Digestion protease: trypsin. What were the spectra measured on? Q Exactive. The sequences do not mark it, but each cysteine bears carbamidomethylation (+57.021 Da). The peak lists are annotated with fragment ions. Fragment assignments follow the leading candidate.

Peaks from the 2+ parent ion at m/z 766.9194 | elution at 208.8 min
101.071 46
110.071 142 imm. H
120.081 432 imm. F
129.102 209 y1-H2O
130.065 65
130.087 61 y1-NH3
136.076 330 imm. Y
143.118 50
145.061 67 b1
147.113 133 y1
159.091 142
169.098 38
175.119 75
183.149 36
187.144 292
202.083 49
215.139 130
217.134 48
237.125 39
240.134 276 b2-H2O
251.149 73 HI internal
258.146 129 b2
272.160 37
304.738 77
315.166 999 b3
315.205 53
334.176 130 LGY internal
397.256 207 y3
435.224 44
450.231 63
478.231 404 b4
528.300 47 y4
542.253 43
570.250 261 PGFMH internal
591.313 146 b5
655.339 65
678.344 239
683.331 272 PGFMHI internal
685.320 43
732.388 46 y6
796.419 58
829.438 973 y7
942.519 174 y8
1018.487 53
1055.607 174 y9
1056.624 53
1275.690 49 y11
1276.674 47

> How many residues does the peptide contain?
13 amino acid residues.

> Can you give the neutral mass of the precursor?
From (m/z − 1.00728) × 2 we get 1531.824 Da.

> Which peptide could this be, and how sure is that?
1. [+43.0058]-TLGYLLPGFMHIK (0.90)

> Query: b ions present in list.
b1, b2, b3, b4 and b5.

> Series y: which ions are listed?
y1, y3, y4, y6, y7, y8, y9 and y11.

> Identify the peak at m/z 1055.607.
m/z 1055.607 is due to y9, that is, the last 9 residues (LLPGFMHIK), charge 1+.